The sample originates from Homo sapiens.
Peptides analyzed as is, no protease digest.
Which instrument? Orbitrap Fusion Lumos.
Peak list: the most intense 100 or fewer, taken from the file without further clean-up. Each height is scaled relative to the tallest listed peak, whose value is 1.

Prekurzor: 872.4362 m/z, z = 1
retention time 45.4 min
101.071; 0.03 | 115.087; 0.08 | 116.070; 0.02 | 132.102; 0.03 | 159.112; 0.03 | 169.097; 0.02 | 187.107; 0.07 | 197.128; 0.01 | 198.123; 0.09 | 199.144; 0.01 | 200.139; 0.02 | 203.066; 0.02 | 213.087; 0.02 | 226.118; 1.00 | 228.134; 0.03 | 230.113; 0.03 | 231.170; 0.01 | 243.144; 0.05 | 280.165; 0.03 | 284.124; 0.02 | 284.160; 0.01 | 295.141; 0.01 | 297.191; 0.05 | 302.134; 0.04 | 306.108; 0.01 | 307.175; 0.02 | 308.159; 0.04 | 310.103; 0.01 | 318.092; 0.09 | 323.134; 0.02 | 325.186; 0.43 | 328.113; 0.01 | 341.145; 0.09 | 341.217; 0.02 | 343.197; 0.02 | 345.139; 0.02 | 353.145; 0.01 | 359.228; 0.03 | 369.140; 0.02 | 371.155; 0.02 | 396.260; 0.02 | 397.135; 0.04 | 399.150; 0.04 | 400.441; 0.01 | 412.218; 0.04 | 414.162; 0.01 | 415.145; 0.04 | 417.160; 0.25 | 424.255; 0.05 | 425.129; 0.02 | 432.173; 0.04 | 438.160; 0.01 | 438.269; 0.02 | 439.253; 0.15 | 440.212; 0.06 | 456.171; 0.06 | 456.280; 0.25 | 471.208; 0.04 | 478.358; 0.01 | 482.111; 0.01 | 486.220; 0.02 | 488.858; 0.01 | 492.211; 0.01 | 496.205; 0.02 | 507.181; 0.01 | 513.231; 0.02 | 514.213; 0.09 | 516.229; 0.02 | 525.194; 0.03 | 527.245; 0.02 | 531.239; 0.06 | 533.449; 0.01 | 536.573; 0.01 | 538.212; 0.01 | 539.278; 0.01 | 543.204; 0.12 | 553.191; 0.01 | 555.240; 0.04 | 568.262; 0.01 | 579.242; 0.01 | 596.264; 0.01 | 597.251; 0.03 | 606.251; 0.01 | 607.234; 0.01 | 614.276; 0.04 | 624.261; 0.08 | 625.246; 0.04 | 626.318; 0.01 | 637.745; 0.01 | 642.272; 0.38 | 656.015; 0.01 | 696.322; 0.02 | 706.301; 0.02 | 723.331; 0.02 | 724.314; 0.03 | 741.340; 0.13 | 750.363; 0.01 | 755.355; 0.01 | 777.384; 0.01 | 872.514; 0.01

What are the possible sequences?
1. VSDDPQVL: 99%

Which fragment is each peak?
325.186 [PQV internal] | 642.272 [b6] | 417.160 [b4] | 456.280 [y4] | 439.253 [y4-17] | 741.340 [b7] | 318.092 [SDD internal] | 514.213 [b5] | 341.145 [DPQ internal] | 624.261 [b6-18] | 187.107 [b2] | 440.212 [DPQV internal] | 456.171 [DDPQ internal] | 415.145 [SDDP internal] | 625.246 [b6-17] | 614.276 [a6] | 302.134 [b3] | 399.150 [b4-18] | 359.228 [y3] | 724.314 [b7-17] | 132.102 [y1] | 101.071 [imm Q] | 159.112 [a2] | 341.217 [y3-18] | 496.205 [b5-18] | 723.331 [b7-18] | 438.269 [y4-18] | 486.220 [a5] | 755.355 [y7-18] | 328.113 [DDP internal] | 231.170 [y2]

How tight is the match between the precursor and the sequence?
The error is +0.2 ppm, given a calculated m/z of 872.4360.

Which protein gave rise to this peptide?
V-type proton ATPase subunit H (ATP6V1H, Q9UI12), residues 400 to 407.

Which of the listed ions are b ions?
b2, b3, b4, b5, b6 and b7.

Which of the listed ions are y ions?
y1, y2, y3 and y4.